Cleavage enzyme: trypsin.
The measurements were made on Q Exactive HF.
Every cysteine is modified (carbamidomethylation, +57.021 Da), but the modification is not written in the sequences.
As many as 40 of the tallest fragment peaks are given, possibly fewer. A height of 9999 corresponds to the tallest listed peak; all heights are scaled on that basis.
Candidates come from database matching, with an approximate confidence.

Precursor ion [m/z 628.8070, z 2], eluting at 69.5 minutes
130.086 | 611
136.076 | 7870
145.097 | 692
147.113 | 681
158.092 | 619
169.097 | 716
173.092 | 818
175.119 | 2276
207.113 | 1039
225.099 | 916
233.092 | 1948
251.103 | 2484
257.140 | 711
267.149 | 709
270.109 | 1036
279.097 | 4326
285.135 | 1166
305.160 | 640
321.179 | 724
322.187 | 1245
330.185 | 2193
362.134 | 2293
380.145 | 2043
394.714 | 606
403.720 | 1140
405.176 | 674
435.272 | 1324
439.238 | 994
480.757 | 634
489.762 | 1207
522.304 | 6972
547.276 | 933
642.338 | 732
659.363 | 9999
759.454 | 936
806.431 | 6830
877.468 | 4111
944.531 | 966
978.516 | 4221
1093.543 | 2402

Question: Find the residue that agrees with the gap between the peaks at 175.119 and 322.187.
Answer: The separation is 147.068, consistent with phenylalanine (F) at residue mass 147.068.

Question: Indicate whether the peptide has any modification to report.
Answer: Nope.

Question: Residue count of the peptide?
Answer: Length: 10 residues.

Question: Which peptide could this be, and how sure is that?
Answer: YDTAFHSLFR (99%)

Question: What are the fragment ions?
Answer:
  136.076 Y immonium
  145.097 int(TA-CO)
  158.092 y1-NH3
  173.092 int(TA)
  175.119 y1
  225.099 int(HS)
  251.103 a2
  257.140 int(FH-CO)
  279.097 b2
  285.135 int(FH)
  305.160 y2-NH3
  321.179 y5-H2O^2
  322.187 y2
  330.185 y5^2
  362.134 b3-H2O
  380.145 b3
  394.714 y6-H2O^2
  403.720 y6^2
  435.272 y3
  439.238 y7^2
  480.757 y8-H2O^2
  489.762 y8^2
  522.304 y4
  547.276 y9^2
  642.338 y5-NH3
  659.363 y5
  806.431 y6
  877.468 y7
  978.516 y8
  1093.543 y9

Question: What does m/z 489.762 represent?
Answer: Assignment for m/z 489.762: y8^2, i.e. the last 8 residues (TAFHSLFR), charge 2+.

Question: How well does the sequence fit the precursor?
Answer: Calc. m/z 628.8066, error +0.7 ppm.

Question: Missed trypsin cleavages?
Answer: None were missed.

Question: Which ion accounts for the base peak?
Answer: m/z 659.363 is y5: the last 5 residues (HSLFR), charge 1+.